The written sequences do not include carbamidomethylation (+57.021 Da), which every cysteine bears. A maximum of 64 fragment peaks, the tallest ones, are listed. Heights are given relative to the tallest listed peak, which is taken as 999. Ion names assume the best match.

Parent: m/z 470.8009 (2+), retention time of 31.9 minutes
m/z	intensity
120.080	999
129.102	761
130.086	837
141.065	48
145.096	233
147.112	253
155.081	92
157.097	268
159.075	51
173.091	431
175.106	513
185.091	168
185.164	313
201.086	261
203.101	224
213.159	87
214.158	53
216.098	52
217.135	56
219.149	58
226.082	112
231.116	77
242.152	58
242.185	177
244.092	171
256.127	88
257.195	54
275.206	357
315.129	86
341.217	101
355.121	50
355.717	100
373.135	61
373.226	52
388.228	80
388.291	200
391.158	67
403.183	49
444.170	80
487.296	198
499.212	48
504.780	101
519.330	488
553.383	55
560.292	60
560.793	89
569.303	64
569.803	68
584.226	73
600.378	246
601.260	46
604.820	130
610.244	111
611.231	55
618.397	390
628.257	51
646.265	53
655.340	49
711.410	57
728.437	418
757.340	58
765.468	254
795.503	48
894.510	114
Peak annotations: 185.164 [a(2)], 213.159 [b(2)], 341.217 [b(3)], 388.228 [y(3)], 487.296 [y(4)], 600.378 [y(5)], 711.410 [y(6)-NH3], 728.437 [y(6)]
Suggested sequence: VIQIVVNR 90%
Modifications: none
Elemental formula: C42H77N13O11
Calculated mass: 939.5866 Da
Precursor mass error: +0.7 ppm
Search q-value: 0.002
Protein match: AP-2 complex subunit alpha (apa-2, Q22601)
Location: 464-471
Protein's organism: Caenorhabditis elegans
Measured neutral mass: 939.587 Da
Order taken from the database: V1-I2, V6-R8

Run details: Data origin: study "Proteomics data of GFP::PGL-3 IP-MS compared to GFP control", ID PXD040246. Sampled organism(s): Caenorhabditis elegans. Sample conditions: material: embryos; treatment: heat stress (26 °C); extract: GFP-Trap immunoprecipitation. enzyme=trypsin. Instrument = Orbitrap Exploris 480; fragmentation = HCD.